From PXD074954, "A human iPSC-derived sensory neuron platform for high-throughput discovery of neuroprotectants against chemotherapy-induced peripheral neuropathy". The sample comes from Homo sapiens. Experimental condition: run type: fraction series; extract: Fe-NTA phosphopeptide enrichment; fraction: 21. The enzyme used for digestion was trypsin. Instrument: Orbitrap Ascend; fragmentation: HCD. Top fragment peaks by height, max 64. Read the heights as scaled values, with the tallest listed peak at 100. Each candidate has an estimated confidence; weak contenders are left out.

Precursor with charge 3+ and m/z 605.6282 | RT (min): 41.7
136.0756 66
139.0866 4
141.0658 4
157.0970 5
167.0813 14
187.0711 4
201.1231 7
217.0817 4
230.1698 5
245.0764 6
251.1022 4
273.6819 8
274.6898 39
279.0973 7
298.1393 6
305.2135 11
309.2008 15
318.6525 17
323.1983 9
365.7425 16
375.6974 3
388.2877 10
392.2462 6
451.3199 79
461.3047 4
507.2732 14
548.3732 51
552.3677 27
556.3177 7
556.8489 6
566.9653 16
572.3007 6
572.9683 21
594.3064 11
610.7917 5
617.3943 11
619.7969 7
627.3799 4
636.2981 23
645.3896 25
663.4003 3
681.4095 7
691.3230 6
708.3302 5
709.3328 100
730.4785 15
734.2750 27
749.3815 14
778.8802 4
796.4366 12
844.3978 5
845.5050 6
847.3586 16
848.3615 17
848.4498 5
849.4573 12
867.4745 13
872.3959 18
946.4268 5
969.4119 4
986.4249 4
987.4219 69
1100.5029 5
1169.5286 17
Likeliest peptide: (+304.21)-SDSDYDLS(+79.97)PK(+304.21) (confidence 0.99)
Chemical formula: C63[13C]14H122N13[15N]4O30P
Calculated mass: 1813.8632 Da
Backbone bonds with an ion: 9 of 9
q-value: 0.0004
Order not fixed by the main ion series: none
Explained peaks:
m/z 709.3328: b4
m/z 451.3199: y1
m/z 987.4219: b6
m/z 136.0756: Y immonium
m/z 548.3732: y2
m/z 274.6898: y2++
m/z 572.9683: precursor-H3PO4+++
m/z 872.3959: b5
m/z 1169.5286: b8-H3PO4
m/z 365.7425: y4-H3PO4++
m/z 730.4785: y4-H3PO4
m/z 309.2008: y3-H3PO4++
m/z 507.2732: b2
m/z 305.2135: tag ion
m/z 617.3943: y3-H3PO4
m/z 594.3064: b3
m/z 279.0973: internal DY
m/z 845.5050: y5-H3PO4
m/z 691.3230: b4-H2O
m/z 392.2462: b1
m/z 1100.5029: b7
m/z 844.3978: a5
m/z 251.1022: internal DY-CO
m/z 969.4119: b6-H2O